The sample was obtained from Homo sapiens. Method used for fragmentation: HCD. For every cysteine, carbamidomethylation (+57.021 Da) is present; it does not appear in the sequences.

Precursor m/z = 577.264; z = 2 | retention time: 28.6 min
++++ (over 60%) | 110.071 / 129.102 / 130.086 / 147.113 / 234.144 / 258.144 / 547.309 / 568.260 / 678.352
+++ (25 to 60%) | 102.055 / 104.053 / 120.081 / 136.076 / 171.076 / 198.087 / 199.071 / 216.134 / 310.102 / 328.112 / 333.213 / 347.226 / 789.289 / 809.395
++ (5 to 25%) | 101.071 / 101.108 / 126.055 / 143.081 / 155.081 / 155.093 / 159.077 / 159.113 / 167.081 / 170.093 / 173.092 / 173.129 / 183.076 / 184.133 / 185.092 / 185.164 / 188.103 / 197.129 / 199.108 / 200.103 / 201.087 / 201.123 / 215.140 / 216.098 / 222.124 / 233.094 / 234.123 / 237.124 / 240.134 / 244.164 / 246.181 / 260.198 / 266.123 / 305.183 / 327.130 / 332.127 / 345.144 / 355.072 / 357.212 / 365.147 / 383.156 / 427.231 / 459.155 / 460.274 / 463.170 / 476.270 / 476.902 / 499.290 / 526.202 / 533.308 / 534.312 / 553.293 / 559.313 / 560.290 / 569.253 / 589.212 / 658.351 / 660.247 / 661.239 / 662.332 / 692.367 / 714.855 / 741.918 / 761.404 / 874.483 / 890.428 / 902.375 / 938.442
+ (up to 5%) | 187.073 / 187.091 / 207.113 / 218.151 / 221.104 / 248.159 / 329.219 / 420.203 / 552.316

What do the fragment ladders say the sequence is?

A precursor at m/z 577.264 with charge 2+ means a neutral mass of 1152.513 Da.

y-ion series, C-terminus onward, starting at 19.018 (water plus a proton):
y1 147.113: +128.095 = K
y2 234.144: +87.031 = S
y3 347.226: +113.082 = L/I
y4 476.270: +129.044 = E
y5 547.309: +71.039 = A
y6 678.352: +131.043 = M
y7 809.395: +131.043 = M
y8 938.442: +129.047 = E
Step from the final y ion to the whole peptide (MH+): 215.08 = perhaps N + T, or Q + S (order unknown)

b ladder (N-terminus first), start = proton (1.007):
b2 216.098: +215.091 = perhaps N + T, or Q + S (order unknown)
b3 345.144: +129.046 = E

So far the sequence reads [gap 215.091]EMMAELSK, with masses in place of the unread parts. Read L as L or I.

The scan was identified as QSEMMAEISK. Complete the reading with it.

QS weighs 215.091, for the gap of 215.091.
The whole peptide comes to 1152.515 Da, against 1152.513 measured.

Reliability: secure, 99%
Explained peaks: 101.071 a(1); 101.108 imm K; 102.055 imm E; 104.053 imm M; 129.102 y(1)-18; 130.086 y(1)-17; 147.113 y(1); 173.092 internal AE-28; 173.129 internal IS-28; 183.076 internal AE-18; 188.103 a(2); 198.087 b(2)-18; 199.071 b(2)-17; 201.087 internal AE; 201.123 internal IS; 216.098 b(2); 216.134 y(2)-18; 234.144 y(2); 327.130 b(3)-18; 328.112 b(3)-17; 329.219 y(3)-18; 332.127 internal MAE; 345.144 b(3); 347.226 y(3); 459.155 b(4)-17; 463.170 internal EMMA; 476.270 y(4); 547.309 y(5); 568.260 precursor-18^2; 589.212 b(5)-18; 660.247 b(6)-18; 661.239 b(6)-17; 678.352 y(6); 789.289 b(7)-18; 809.395 y(7); 902.375 b(8)-18; 938.442 y(8)